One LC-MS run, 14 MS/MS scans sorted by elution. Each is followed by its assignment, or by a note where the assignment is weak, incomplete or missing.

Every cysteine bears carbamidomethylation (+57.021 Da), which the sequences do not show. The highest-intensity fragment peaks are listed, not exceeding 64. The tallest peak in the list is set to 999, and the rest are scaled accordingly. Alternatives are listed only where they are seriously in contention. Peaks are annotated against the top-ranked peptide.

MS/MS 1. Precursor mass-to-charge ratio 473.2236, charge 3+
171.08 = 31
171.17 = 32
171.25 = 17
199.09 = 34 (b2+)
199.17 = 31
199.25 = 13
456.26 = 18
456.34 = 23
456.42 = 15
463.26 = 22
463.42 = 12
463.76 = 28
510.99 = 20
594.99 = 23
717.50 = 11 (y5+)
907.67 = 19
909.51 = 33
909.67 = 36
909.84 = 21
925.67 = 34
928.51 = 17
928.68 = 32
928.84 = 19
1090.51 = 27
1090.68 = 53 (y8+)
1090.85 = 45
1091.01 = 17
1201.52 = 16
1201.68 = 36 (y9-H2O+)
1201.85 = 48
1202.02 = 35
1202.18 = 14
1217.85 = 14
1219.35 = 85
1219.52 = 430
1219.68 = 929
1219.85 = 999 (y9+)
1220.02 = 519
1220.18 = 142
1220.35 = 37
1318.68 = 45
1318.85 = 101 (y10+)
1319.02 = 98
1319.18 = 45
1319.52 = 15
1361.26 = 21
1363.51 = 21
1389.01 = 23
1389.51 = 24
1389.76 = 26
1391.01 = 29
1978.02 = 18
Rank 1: VVEDEEQREER (90%)
PTMs: none | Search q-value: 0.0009 | Order not shown by the fragments: D4-E6, Q7-R11

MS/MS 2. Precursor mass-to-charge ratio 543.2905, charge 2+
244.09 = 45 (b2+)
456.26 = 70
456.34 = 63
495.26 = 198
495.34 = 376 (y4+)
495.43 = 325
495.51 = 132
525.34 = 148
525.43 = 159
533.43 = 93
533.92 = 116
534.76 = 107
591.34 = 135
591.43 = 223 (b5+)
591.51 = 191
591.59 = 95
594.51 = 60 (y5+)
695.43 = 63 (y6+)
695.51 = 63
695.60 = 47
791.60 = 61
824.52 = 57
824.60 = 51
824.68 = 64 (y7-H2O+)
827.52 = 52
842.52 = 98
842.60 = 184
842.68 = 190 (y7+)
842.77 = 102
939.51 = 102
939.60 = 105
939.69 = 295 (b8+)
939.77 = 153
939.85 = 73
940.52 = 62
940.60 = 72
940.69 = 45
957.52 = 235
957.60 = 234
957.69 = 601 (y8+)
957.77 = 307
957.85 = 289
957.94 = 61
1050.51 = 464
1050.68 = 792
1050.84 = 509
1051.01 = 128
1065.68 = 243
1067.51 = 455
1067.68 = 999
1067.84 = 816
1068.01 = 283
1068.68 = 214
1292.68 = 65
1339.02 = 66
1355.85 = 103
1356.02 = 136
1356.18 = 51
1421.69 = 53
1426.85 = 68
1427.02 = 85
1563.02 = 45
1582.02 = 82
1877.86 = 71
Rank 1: KDFTVPNHK (90%)
PTMs: none | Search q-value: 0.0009 | Order not shown by the fragments: P6-H8

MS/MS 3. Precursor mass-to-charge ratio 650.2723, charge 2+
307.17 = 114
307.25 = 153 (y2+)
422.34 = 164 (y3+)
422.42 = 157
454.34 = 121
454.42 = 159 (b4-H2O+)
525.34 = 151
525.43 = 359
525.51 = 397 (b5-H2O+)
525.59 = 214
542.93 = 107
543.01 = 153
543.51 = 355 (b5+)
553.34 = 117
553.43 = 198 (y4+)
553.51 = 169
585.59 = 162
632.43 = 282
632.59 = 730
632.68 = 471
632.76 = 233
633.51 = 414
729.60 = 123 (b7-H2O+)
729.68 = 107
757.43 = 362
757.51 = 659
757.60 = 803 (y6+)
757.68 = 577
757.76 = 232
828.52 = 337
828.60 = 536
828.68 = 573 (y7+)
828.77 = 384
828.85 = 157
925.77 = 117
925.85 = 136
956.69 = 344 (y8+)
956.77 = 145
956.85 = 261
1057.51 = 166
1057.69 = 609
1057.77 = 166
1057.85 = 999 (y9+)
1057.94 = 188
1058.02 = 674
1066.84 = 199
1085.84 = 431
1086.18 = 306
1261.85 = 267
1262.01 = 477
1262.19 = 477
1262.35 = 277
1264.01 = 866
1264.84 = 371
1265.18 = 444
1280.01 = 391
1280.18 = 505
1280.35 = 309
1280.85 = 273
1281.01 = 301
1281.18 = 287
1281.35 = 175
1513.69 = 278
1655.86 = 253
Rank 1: EITQAGM[+15.9949]MDCK (85%); or EITQAGMM[+15.9949]DCK (5%)
The doubt is over which residue is modified.
PTMs: oxidation on M7 | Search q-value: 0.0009 | Order not shown by the fragments: E1-I2, G6-M7, C10-K11

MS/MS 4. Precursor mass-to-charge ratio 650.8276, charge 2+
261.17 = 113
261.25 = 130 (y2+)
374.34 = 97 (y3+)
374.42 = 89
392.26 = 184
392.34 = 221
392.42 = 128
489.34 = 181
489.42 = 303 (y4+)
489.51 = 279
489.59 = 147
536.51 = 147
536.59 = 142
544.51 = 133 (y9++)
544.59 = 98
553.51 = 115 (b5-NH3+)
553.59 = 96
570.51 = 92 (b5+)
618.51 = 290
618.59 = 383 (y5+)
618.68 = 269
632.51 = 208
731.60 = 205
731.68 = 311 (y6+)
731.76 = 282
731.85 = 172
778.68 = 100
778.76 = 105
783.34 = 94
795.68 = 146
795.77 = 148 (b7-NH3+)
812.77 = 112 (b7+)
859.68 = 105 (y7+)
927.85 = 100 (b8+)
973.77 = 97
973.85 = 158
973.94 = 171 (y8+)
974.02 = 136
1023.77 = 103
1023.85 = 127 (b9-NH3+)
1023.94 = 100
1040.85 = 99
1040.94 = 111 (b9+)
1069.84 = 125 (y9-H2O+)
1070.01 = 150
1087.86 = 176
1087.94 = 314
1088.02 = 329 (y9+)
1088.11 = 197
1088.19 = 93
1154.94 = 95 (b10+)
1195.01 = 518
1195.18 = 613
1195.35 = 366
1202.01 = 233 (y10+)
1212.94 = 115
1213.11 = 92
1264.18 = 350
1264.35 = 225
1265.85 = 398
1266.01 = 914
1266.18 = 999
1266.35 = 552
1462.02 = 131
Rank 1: VNNNQLEDINK (90%)
PTMs: none | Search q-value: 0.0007 | Order not shown by the fragments: none

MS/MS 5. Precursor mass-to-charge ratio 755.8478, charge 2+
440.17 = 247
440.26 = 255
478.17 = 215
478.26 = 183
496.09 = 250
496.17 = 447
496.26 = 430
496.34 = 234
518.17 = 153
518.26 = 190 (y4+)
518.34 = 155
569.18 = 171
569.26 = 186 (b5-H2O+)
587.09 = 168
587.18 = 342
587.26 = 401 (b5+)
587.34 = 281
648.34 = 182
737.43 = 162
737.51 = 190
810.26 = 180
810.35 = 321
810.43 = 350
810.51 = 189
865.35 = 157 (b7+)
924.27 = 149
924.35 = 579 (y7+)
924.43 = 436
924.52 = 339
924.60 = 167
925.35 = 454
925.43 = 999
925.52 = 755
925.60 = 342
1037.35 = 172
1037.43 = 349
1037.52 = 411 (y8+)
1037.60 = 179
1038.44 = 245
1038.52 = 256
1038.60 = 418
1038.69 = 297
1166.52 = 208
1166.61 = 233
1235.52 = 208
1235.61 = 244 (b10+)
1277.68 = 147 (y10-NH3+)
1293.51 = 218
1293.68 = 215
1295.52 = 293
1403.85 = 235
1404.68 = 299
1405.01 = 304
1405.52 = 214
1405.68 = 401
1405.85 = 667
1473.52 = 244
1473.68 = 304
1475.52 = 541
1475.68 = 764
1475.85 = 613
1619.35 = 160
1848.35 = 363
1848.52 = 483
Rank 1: DTEQLDYQEIEK (90%)
PTMs: none | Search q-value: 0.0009 | Order not shown by the fragments: D1-Q4, D6-Y7, E9-I10, E11-K12

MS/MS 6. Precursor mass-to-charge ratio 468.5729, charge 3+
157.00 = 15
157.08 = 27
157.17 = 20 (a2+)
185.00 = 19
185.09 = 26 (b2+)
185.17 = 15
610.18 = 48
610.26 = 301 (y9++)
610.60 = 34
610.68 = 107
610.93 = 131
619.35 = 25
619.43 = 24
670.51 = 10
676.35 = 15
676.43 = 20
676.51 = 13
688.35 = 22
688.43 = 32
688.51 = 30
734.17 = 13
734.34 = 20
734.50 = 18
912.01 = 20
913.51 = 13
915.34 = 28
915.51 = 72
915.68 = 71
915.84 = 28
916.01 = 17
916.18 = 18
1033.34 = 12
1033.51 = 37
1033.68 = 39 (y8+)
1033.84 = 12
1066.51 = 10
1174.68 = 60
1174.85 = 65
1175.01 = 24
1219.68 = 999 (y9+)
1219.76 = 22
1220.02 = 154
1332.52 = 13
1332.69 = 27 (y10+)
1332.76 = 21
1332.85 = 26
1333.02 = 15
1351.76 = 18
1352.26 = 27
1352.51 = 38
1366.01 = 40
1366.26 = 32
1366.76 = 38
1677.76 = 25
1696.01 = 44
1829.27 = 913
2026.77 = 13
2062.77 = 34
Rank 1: ALWEIEEEEKK (75%)

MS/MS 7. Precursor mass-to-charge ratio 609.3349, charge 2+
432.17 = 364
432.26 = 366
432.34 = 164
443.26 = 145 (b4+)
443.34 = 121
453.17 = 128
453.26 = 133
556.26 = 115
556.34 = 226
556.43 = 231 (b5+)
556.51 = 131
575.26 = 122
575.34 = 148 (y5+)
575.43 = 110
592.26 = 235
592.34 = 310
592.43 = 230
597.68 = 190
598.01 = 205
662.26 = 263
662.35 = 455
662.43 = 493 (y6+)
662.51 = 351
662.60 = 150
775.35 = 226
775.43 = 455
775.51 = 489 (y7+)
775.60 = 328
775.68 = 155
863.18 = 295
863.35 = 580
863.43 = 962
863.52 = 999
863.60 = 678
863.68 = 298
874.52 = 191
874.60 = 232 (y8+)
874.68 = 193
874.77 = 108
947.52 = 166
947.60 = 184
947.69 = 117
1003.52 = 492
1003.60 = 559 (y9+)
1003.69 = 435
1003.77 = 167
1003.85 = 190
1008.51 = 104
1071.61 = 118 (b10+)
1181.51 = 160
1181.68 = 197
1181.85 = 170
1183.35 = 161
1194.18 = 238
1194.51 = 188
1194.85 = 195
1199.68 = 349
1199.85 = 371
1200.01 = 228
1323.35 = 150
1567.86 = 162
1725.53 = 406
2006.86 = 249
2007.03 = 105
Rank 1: ITEVLSDAIEK (90%)
PTMs: none | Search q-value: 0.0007 | Order not shown by the fragments: I1-T2, D7-E10

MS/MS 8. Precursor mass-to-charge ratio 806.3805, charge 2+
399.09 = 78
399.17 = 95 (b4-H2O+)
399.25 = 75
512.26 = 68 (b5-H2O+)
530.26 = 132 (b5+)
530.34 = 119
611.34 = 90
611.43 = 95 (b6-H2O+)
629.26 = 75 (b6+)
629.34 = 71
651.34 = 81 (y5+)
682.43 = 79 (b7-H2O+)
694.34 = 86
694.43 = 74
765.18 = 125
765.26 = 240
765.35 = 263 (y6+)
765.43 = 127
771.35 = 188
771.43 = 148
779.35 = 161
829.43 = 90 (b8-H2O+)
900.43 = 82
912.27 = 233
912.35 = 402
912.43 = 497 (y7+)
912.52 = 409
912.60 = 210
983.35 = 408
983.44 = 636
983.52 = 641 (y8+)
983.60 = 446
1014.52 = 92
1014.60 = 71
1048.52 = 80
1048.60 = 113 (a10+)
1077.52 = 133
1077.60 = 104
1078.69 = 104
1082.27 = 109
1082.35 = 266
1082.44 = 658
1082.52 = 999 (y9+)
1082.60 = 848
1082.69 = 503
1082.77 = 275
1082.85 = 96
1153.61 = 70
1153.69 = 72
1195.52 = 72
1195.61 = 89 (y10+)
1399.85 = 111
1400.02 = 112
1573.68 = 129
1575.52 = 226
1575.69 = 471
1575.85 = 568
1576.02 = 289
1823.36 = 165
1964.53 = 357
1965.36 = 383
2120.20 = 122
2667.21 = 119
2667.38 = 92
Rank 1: IDSTIVAFNDEEMK (90%)
PTMs: none | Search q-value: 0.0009 | Order not shown by the fragments: I1-T4, D10-K14

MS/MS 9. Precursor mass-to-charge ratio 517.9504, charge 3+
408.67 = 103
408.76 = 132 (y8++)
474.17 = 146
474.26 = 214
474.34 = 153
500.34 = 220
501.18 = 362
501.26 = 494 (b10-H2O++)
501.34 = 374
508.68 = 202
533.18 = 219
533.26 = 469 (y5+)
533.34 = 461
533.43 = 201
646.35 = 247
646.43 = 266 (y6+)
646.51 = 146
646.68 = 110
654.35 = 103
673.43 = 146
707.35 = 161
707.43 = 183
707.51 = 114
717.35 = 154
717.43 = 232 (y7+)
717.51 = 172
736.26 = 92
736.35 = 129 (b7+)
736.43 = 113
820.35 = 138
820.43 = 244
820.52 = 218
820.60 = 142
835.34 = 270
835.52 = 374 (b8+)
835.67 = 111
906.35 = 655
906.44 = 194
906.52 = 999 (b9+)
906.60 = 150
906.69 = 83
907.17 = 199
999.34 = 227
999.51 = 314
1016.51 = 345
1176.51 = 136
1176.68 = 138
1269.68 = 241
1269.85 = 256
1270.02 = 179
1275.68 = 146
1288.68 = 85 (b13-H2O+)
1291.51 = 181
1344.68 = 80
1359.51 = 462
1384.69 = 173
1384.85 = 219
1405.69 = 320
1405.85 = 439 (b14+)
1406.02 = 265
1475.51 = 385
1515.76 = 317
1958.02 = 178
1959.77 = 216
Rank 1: HLDAEGIVAIGTEVK (90%)
PTMs: none | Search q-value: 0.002 | Order not shown by the fragments: H1-I7, G11-V14

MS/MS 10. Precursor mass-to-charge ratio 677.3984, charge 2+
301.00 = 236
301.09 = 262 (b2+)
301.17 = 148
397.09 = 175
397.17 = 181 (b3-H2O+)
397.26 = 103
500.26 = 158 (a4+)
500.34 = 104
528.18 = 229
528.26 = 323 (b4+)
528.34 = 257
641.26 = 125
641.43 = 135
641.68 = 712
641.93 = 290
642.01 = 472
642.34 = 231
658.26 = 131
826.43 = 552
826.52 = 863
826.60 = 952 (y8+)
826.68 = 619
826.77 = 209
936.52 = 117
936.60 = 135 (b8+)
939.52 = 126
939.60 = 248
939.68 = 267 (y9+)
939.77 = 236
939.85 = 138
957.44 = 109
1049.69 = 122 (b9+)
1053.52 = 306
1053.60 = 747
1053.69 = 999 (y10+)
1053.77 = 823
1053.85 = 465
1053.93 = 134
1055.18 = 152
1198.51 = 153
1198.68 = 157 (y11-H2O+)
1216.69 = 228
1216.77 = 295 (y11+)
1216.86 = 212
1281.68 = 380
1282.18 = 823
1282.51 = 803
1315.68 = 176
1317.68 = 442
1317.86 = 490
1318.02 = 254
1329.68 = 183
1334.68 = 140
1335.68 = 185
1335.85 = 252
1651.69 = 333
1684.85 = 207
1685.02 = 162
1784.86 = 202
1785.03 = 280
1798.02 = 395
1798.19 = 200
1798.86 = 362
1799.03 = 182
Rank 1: HYNIPVVIIGTK (90%)
PTMs: none | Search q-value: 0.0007 | Order not shown by the fragments: P5-I8, G10-K12

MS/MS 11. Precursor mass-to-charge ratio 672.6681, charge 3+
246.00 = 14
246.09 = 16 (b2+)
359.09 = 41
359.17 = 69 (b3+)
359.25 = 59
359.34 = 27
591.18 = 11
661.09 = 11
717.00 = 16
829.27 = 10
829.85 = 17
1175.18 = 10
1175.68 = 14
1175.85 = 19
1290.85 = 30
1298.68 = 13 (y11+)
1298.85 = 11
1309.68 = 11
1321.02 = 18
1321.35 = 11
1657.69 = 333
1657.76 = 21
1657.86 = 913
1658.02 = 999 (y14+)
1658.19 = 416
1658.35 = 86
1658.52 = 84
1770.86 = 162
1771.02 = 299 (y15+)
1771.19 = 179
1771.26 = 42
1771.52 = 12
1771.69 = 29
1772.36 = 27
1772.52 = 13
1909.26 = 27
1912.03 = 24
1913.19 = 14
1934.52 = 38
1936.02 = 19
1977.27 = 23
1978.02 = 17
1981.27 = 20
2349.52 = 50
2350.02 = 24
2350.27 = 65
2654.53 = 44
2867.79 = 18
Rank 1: NMIPFDTEKPFYTSGIR (85%)
PTMs: none | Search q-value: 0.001 | Order not shown by the fragments: N1-M2, P4-D6, T7-R17

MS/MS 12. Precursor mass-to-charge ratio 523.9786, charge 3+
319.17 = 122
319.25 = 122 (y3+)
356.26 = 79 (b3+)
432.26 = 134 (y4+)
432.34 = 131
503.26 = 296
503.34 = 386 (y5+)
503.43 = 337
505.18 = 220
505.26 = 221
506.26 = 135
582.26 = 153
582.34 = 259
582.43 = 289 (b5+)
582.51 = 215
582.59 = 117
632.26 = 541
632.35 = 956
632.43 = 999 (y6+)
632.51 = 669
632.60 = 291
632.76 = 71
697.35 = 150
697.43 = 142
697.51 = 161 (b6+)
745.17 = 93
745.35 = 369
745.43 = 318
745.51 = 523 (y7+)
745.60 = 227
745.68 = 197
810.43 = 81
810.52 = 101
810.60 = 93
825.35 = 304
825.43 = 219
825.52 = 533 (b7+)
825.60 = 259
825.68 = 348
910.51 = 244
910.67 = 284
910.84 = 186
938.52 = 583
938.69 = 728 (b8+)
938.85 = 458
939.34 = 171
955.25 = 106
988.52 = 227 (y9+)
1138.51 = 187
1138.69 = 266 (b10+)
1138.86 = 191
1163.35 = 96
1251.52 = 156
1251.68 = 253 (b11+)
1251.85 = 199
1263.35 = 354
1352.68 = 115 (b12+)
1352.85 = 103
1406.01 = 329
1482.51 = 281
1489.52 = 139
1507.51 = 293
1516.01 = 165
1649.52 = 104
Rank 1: KQVLLDQLEAITAK (99%)
PTMs: none | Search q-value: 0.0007 | Order not shown by the fragments: K1-V3, A13-K14

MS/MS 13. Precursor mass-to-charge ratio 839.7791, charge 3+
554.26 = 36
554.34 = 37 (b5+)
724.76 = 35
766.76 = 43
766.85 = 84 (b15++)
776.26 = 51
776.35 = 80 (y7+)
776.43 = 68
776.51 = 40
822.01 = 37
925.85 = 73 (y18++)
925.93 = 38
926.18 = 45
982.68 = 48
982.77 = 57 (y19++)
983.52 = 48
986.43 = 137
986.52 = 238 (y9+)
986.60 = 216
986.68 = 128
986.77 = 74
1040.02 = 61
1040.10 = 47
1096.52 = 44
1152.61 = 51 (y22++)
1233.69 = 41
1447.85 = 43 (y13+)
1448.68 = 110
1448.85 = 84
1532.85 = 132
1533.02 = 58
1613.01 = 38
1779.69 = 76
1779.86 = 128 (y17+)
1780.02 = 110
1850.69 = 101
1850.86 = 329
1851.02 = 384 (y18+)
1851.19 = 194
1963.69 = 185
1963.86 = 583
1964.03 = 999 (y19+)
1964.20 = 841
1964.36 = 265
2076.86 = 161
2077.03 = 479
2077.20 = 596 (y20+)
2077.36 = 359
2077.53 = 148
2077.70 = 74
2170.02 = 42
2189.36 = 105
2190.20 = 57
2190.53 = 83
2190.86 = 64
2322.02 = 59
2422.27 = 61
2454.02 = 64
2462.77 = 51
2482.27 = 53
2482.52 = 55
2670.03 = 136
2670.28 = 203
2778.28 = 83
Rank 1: VNNLIIASGSTPNHLPLPGFDQGR (90%)
PTMs: none | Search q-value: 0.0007 | Order not shown by the fragments: V1-N2, N3-L4, S8-T11, P12-L15, P16-L17, P18-R24

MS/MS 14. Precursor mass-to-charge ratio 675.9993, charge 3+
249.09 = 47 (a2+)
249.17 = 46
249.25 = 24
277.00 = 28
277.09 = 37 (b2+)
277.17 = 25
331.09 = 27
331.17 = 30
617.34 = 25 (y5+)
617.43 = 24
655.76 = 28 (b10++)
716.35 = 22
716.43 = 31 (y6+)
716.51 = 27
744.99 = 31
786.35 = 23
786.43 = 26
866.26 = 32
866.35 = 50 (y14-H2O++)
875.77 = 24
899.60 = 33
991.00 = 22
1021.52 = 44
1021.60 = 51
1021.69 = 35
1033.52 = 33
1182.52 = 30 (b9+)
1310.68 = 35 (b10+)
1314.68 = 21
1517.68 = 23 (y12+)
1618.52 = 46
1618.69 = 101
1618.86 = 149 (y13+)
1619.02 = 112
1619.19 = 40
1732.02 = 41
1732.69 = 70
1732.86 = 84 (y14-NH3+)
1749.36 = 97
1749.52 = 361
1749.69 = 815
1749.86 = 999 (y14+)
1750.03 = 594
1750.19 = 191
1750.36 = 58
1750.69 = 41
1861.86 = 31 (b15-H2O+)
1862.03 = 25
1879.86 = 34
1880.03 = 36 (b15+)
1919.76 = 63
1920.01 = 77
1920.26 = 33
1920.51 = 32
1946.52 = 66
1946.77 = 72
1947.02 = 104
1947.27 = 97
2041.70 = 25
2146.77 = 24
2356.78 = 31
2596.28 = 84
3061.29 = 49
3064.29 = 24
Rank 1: YIMTDKDWEQVDELIK (90%)
PTMs: none | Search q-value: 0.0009 | Order not shown by the fragments: Y1-I2, D5-E9, D12-I15

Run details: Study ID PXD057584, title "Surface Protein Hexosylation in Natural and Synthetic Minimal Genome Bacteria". The study's record names Mycoplasmoides genitalium G37 and Mycoplasma mycoides subsp. capri str. GM12. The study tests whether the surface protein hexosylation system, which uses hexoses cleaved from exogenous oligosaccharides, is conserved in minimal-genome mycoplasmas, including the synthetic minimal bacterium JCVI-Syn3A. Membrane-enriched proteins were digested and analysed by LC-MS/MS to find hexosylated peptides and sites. Stationary-phase cells grown in SP4 with maltose, PBS-washed, osmotically lysed, membranes pelleted at 36,000 x g; Rapigest, reduction/alkylation, trypsin/Lys-C digest, C18 cleanup; nanoLC C18 on Orbitrap Velos Pro, top-18 CID DDA. The sample: strain: JCVI-Syn3A; material: membrane-enriched cell fraction; genotype: synthetic minimal genome; medium: SP4 medium with 3 mg/mL maltose; time: stationary phase; extract: trypsin/Lys-C digest, C18 cleanup. Digestion enzyme: trypsin. The mass spectrometer was LTQ Orbitrap Velos Pro. The fragment scans are low resolution (about ±0.5 m/z).